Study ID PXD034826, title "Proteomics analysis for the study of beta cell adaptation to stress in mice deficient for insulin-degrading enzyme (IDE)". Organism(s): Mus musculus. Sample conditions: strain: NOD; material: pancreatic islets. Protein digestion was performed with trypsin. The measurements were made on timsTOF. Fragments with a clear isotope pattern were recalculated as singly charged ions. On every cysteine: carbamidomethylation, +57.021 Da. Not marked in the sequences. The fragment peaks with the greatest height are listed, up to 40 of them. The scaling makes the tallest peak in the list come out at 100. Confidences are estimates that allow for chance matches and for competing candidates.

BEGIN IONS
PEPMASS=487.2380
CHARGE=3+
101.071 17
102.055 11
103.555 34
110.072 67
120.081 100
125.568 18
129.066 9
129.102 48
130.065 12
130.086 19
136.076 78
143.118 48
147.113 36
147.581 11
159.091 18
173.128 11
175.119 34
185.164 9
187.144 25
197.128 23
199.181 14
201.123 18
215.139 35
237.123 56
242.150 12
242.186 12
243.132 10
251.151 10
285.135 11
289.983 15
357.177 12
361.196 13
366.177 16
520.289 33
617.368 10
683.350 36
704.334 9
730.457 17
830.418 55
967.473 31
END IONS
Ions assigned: 175.119 -> y1, 520.289 -> y4, 683.350 -> y5, 830.418 -> y6, 967.473 -> y7, 237.123 -> a2, 251.151 -> int. IH, 285.135 -> int. HF, 366.177 -> int. DIH, 110.072 -> immonium H, 120.081 -> immonium F, 136.076 -> immonium Y
Likeliest peptide: TYDIHFYPTFR - confident
PTMs: none
Chemical formula: C71H94N16O18
Mass error: -0.7 ppm
Bonds covered: 5 of 10
Protein's organism: Mus musculus